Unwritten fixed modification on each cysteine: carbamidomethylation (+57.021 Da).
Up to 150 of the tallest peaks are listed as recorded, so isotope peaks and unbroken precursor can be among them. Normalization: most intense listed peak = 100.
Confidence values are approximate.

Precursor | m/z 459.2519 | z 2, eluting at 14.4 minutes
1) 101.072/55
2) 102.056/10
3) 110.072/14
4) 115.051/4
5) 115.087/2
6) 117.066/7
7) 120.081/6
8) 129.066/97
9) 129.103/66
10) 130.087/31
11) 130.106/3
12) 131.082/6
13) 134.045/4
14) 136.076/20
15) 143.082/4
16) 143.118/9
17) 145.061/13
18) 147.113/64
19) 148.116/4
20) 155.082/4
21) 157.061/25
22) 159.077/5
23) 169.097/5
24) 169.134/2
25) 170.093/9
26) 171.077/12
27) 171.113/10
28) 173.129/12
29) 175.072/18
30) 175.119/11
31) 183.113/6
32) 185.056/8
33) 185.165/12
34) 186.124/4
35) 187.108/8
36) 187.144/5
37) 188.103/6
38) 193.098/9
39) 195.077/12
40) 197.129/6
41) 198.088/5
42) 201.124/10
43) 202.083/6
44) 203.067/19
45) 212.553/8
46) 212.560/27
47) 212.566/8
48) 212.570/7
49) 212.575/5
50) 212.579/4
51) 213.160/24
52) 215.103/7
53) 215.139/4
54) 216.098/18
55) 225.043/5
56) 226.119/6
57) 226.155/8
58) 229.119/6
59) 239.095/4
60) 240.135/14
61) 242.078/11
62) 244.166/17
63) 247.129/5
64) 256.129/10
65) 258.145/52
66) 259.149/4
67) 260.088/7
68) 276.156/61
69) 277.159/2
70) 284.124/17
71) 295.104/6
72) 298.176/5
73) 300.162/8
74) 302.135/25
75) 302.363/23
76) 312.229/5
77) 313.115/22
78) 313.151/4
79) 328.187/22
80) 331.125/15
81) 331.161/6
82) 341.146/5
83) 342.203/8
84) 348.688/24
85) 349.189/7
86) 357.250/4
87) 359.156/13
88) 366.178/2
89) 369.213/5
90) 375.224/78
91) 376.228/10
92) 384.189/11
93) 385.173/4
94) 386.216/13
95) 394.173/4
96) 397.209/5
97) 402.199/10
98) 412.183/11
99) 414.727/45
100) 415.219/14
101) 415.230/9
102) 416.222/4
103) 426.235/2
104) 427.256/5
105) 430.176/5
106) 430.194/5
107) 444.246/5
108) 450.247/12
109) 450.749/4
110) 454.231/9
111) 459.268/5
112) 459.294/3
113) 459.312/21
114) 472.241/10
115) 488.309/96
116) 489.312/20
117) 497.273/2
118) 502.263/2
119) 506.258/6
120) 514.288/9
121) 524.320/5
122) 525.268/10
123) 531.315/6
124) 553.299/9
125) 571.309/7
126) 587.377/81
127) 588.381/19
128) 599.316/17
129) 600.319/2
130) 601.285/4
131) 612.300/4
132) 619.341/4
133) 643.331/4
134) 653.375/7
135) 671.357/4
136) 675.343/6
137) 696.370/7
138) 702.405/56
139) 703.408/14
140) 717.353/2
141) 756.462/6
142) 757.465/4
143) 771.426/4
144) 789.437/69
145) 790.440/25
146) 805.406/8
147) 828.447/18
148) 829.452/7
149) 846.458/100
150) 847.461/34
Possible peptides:
- AGSDVLVEK	secure
PTMs: none
Calculated monoisotopic mass: 916.4866 Da
Explained intensity: 70%
Backbone bonds with an ion: 8 of 8
Identified fragments: 101.07 = a2 | 102.06 = immonium E | 117.07 = int(GS-28) | 129.07 = b2 | 129.10 = y1-18 | 130.09 = y1-17 | 130.11 = y1-18+i | 145.06 = int(GS) | 147.11 = y1 | 148.12 = y1+i | 175.07 = int(SD-28) | 185.06 = int(SD-18) | 185.17 = int(VL-28) | 187.11 = int(DV-28) | 188.10 = a3 | 198.09 = b3-18 | 201.12 = int(VE-28) | 203.07 = int(SD) | 213.16 = int(VL) | 215.10 = int(DV) | 216.10 = b3 | 229.12 = int(VE) | 242.08 = int(GSD-18) | 258.15 = y2-18 | 259.15 = y2-18+i | 260.09 = int(GSD) | 276.16 = y2 | 277.16 = y2+i | 284.12 = int(SDV-18) | 302.14 = int(SDV) | 312.23 = int(VLV) | 313.12 = b4-18 | 328.19 = int(DVL) | 331.13 = b4 | 342.20 = int(LVE) | 359.16 = int(GSDV) | 375.22 = y3 | 376.23 = y3+i | 386.22 = y7-18^2 | 402.20 = a5 | 412.18 = b5-18 | 414.73 = y8-18^2 | 415.22 = y8-17^2 | 415.23 = y8-18^2+i | 427.26 = int(DVLV) | 430.19 = b5 | 450.25 = p-18^2 | 450.75 = p-18^2+i | 488.31 = y4 | 489.31 = y4+i | 525.27 = b6-18 | 587.38 = y5 | 588.38 = y5+i | 702.41 = y6 | 703.41 = y6+i | 771.43 = y7-18 | 789.44 = y7 | 790.44 = y7+i | 828.45 = y8-18 | 829.45 = y8-18+i | 846.46 = y8 | 847.46 = y8+i

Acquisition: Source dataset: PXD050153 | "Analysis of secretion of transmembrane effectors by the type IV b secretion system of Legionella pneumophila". Taxonomy: Legionella pneumophila. Digestion of the proteins employed trypsin. Which instrument and fragmentation? Q Exactive and HCD.